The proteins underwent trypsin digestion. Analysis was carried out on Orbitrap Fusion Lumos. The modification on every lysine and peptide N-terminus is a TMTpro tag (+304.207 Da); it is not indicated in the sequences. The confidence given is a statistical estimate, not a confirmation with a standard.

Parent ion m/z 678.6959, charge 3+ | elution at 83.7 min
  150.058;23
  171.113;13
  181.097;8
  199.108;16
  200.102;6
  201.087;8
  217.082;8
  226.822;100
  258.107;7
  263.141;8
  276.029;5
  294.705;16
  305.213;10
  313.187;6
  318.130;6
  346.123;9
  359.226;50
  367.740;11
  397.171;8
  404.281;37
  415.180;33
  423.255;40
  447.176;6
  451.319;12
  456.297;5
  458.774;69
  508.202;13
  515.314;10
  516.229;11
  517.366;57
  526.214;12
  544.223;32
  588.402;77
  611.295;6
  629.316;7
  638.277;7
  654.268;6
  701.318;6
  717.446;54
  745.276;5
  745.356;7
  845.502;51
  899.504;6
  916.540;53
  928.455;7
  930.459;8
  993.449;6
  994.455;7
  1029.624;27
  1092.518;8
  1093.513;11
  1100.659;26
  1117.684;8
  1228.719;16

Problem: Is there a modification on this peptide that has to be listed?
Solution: None.

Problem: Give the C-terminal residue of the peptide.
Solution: M, methionine.

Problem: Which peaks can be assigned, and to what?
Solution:
m/z 150.058: y_1
m/z 263.141: y_2
m/z 404.281: b_1
m/z 517.366: b_2
m/z 588.402: b_3
m/z 717.446: b_4
m/z 845.502: b_5
m/z 916.540: b_6
m/z 1029.624: b_7
m/z 1100.659: b_8
m/z 1228.719: b_9
m/z 171.113: internal PT-CO
m/z 181.097: internal PT-H2O
m/z 199.108: internal PT
m/z 200.102: internal QA
m/z 201.087: internal AE
m/z 217.082: internal TD
m/z 258.107: internal EQ
m/z 313.187: internal QAL
m/z 318.130: internal TTD
m/z 346.123: internal TDE
m/z 415.180: internal PTTD
m/z 544.223: internal PTTDE
m/z 305.213: intact tag

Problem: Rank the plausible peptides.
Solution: VLAEQALAQPTTDELM (99%)